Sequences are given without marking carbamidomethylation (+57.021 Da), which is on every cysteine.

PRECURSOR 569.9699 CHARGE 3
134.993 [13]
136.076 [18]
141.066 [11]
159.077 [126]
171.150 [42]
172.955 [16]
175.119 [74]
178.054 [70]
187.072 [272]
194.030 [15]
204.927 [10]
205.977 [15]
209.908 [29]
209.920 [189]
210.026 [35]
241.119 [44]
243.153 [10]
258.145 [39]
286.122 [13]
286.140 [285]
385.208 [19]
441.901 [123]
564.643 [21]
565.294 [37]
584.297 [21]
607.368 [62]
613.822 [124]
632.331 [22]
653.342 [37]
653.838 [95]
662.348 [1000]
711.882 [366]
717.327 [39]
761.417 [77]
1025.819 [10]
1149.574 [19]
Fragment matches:
  175.119 y1
  607.368 y4
  565.294 y8^2
  613.822 y9^2
  662.348 y10^2
  711.882 y11^2
  761.417 y12^2
  187.072 b2
  286.140 b3
  385.208 b4
  653.342 y10-H2O^2
  653.838 y10-NH3^2
  159.077 a2
  258.145 a3
  717.327 PPYMLD internal
  136.076 imm(Y)
Ranked matches:
1. DAVVPPYMLDLYRR: confident
Modified residues: none
Theoretical neutral mass: 1706.8814 Da
Error: +3.8 ppm
Intensity explained: 79%
Bond coverage: 7 of 13
Precursor neutral mass: 1706.888 Da
Residues the ladder does not order: D1-A2, Y7-D10, L11-R13

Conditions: The sample originates from Homo sapiens. The sample: strain: U2OS; material: cells; method: Q Exactive HF; fraction: F5. Enzymatic digestion was performed using trypsin. Fragmentation mode: HCD.